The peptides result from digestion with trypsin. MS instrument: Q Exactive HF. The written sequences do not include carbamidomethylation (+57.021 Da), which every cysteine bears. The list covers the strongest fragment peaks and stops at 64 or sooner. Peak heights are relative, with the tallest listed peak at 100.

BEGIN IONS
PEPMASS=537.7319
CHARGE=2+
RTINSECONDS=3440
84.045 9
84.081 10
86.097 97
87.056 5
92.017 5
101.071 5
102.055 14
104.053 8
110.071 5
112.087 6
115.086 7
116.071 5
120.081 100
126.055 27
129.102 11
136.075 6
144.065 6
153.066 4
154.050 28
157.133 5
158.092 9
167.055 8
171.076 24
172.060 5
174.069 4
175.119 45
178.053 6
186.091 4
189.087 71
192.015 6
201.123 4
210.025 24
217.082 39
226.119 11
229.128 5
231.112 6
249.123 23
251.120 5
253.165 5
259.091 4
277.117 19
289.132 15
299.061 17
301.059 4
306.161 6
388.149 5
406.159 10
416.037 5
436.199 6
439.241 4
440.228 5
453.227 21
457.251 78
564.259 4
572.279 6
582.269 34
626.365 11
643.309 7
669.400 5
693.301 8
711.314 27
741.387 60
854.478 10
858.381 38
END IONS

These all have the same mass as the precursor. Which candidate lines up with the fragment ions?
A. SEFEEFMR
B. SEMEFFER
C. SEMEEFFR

Answer: A

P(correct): 99%
Peak assignments: [(84.05, "E-H2O immonium"), (102.06, "E immonium"), (104.05, "M immonium"), (112.09, "R-NH3 immonium"), (120.08, "F immonium"), (158.09, "y1-NH3"), (175.12, "y1"), (189.09, "a2"), (217.08, "b2"), (289.13, "y2-NH3"), (306.16, "y2"), (388.15, "internal EFE-H2O"), (406.16, "internal EFE"), (436.20, "y3-NH3"), (453.23, "y3"), (564.26, "y4-H2O"), (582.27, "y4"), (693.30, "y5-H2O"), (711.31, "y5"), (858.38, "y6")]
Probably mixed in: LRQLDDILADPQGR (3+), giving y4 457.25, y5 572.28, b5 626.37, b6 741.39, b7 854.48